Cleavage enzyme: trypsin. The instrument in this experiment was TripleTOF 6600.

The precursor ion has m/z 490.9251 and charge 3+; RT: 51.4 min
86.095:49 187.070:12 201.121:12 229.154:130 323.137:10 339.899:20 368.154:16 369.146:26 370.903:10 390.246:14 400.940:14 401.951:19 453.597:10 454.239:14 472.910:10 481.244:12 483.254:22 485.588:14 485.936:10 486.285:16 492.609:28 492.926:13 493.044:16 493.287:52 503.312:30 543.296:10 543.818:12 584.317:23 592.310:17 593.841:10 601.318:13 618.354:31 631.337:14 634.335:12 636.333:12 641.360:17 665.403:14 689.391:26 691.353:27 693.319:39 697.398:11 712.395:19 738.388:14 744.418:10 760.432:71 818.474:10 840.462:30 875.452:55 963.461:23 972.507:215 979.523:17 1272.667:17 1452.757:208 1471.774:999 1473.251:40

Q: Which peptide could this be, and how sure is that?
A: QAADLPDAADLKSR
Estimated confidence: 0.99
Other contenders: none close

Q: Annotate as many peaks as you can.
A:
- 972.507: y9
- 760.432: y7
- 875.452: y8
- 86.095: imm. L/I
- 693.319: b7-H2O
- 618.354: y5
- 689.391: y6
- 369.146: b4-NH3
- 592.310: y11-NH3(2+)
- 368.154: b4-H2O
- 390.246: y3
- 636.333: y12(2+)
- 481.244: b5-H2O
- 543.296: y10(2+)

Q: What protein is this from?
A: Thioredoxin (trxA, A0AAE2PXF9), residues 201 to 214 (not unique: other genes encoding it, 3).

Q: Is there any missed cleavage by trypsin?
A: The peptide has 1, after K12.

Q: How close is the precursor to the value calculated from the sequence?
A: Theory gives m/z 490.9231; the error is then +4.1 ppm.